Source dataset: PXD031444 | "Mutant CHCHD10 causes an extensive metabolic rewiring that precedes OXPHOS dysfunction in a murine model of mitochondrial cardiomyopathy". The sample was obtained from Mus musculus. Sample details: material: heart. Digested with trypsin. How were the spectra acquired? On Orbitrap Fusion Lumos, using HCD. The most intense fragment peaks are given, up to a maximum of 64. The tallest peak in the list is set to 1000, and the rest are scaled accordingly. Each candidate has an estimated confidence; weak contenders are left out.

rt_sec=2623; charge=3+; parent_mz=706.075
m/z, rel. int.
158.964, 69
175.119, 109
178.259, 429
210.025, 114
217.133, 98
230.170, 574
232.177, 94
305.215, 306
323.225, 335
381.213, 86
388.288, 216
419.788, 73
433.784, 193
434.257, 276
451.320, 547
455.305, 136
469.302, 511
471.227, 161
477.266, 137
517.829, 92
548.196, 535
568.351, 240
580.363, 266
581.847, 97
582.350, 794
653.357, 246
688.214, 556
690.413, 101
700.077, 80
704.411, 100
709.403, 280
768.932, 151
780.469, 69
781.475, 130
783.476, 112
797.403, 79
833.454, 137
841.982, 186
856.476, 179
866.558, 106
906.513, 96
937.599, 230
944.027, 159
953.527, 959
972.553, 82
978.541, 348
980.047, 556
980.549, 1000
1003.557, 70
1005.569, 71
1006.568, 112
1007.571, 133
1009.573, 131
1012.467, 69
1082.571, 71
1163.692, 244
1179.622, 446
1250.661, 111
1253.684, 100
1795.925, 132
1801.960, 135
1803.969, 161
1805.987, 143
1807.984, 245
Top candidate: (tmtpro)-EK(tmtpro)APEPFEEK(tmtpro) (confidence 0.99)
Mods: a TMTpro tag on the N-terminus, a TMTpro tag on K2 and a TMTpro tag on K10 | Chemical formula: C78[13C]21H157N15[15N]6O28 | Cleavages seen: 9 of 9 | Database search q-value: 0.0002 | Protein match: Large ribosomal subunit protein uL2m (Mrpl2, Q9D773) | Residues: 117-126 | Species: Mus musculus | Stretches of unproven order: none
Peak labels: 451.32 [y1], 580.36 [y2], 709.40 [y3], 856.48 [y4], 953.53 [y5], 477.27 [y5^2+], 1082.57 [y6], 1179.62 [y7], 1250.66 [y8], 841.98 [y9^2+], 434.26 [b1], 866.56 [b2], 433.78 [b2^2+], 937.60 [b3], 469.30 [b3^2+], 517.83 [b4^2+], 1163.69 [b5], 582.35 [b5^2+], 704.41 [b7^2+], 768.93 [b8^2+], 833.45 [b9^2+], 700.08 [precursor-H2O^3+], 471.23 [int(PEPF)], 305.22 [intact tag]